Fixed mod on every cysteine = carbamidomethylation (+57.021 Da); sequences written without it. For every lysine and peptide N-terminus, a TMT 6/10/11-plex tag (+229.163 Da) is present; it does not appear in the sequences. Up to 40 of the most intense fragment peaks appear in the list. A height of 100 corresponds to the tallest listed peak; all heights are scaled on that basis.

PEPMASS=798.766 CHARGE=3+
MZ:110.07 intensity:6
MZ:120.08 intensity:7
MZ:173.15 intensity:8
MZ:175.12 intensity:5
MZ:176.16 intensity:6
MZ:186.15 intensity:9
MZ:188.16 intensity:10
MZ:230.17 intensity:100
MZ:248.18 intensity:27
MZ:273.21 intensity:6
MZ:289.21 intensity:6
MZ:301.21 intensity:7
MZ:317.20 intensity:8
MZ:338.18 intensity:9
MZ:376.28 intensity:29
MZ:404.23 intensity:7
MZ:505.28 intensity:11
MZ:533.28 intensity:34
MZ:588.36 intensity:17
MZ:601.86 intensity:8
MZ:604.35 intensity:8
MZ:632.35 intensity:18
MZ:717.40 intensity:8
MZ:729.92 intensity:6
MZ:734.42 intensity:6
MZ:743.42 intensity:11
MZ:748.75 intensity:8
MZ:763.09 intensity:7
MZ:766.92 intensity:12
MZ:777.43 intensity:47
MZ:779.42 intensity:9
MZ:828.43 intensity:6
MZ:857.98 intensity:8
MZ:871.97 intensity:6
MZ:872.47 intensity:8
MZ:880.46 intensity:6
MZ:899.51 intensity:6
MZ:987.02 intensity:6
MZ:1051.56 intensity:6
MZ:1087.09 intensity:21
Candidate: SSEVFTTFKQEM[Oxidation]EK 99%
Chemical formula: C98[13C]12H175N20[15N]3O33S | Theoretical neutral mass: 2393.2757 Da | Explained intensity: 65% | Bonds covered: 9 of 13 | Taxon: Mus musculus
Matched peaks:
376.28  y1 +K
317.20  b1 +S
404.23  b2 +S
533.28  b3 +E
632.35  b4 +V
779.42  b5 +F
880.46  b6 +T
743.42  b9++ +TFK
871.97  b11++ +QE
588.36  y3-CH4SO
717.40  y4-CH4SO
734.42  b9-H2O++
289.21  a1
505.28  a3
604.35  a4
777.43  precursor-CH4SO+++
120.08  immonium F
230.17  intact tag
872.47  b11++ 13C

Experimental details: This one is from Mus musculus. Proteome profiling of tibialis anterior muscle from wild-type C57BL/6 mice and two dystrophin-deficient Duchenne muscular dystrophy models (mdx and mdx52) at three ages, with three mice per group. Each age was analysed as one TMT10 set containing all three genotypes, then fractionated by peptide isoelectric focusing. Sample conditions: strain: C57BL/6 background; material: tibialis anterior muscle; health: mixed: healthy and Duchenne muscular dystrophy models; time: 16 weeks of age; multiplexed genotypes: wild type, mdx, mdx52 (3 mice each); fraction: IEF fraction 72. The digest was prepared with trypsin. Precursors were fragmented using HCD; instrument: Q Exactive.